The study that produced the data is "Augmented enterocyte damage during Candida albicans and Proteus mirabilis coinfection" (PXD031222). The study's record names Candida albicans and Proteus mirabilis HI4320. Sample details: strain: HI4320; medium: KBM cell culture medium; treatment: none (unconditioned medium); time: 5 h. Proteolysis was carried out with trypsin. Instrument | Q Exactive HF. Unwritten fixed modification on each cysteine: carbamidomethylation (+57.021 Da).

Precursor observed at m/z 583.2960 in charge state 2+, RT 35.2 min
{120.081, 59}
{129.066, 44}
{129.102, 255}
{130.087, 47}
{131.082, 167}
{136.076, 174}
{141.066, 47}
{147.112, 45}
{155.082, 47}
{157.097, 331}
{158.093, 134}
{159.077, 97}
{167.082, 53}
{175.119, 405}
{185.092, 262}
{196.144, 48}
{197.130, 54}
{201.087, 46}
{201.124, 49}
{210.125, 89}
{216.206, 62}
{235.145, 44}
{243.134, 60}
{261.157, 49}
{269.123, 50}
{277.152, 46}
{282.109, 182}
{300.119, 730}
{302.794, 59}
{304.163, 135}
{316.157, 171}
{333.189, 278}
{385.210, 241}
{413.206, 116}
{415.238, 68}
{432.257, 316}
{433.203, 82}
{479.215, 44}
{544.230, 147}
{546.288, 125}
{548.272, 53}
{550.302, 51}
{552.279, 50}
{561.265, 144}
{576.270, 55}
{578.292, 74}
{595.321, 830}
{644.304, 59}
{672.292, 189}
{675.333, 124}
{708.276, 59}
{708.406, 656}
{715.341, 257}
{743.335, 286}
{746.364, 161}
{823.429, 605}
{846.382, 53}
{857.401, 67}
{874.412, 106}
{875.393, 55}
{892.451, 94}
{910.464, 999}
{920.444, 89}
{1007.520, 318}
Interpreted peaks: y1 at 175.119; y3 at 333.189; y4 at 432.257; y5 at 595.321; y6 at 708.406; y7 at 823.429; y8 at 910.464; y9 at 1007.520; b2 at 159.077; y1-NH3 at 158.093; y5-NH3 at 578.292; y8-H2O at 892.451; b2-H2O at 141.066; a2 at 131.082; int(VG-CO) at 129.102; int(VG) at 157.097; int(PS-H2O) at 167.082; int(PS) at 185.092; int(PSD-H2O) at 282.109; int(PSD) at 300.119; int(PSDI) at 413.206; int(SDIY) at 479.215; int(PSDIY) at 576.270; imm Y at 136.076
Proposed sequence: GTPSDIYVGTR
ID confidence: firm
Modifications: none | Formula: C50H80N14O18 | Precursor mass error: -0.0 ppm | From protein: PTS system EIIB component (PMI1776, B4EZE4) | Species: Proteus mirabilis | Precursor neutral mass: 1164.577 Da
Probably mixed in: REEEQAMQAEIEER/3 at m/z 583.27, with y2 at 304.163; y3 at 433.203; y4 at 546.288; b5 at 672.292; y5 at 675.333; b6 at 743.335; y6 at 746.364